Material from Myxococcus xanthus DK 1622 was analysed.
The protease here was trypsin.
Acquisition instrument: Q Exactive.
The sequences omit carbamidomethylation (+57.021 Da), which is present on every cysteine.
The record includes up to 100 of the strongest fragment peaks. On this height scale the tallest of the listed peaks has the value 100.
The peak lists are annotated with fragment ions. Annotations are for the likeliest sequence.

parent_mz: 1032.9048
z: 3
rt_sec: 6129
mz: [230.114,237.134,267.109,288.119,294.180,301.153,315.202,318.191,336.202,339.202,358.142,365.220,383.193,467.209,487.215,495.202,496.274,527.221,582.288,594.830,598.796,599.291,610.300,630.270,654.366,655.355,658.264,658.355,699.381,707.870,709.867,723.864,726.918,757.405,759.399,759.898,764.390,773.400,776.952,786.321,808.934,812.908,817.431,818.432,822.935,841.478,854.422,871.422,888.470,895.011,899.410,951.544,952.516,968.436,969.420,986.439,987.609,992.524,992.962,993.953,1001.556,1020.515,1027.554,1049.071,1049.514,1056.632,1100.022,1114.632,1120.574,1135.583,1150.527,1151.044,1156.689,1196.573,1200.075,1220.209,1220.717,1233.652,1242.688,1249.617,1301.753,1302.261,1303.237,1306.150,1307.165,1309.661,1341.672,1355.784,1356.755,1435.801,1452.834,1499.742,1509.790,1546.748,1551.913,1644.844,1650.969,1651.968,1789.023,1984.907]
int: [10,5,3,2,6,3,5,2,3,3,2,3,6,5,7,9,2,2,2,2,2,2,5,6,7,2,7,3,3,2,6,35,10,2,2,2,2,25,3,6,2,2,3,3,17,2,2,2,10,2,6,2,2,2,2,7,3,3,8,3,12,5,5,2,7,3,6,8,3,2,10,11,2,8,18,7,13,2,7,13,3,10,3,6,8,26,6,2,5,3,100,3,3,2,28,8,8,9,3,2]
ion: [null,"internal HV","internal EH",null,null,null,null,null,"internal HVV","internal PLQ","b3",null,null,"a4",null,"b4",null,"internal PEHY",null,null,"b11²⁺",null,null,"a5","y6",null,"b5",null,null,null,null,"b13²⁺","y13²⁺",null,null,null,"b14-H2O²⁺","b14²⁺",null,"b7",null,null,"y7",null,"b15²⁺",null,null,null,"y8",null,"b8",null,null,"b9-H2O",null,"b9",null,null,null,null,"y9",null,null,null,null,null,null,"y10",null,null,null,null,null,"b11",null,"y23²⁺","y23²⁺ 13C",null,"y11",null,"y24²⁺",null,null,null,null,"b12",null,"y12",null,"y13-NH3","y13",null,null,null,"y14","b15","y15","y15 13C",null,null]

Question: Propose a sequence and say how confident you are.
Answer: MPEHYGALSPILHVVPLQLLAYHTAVAR
Probability correct: 0.99

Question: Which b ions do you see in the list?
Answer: b3, b4, b5, b7, b8, b9, b11, b12, b13, b14 and b15.

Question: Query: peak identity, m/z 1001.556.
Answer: The ion y9 gives the peak at m/z 1001.556; it corresponds to the last 9 residues (LAYHTAVAR), charge 1+.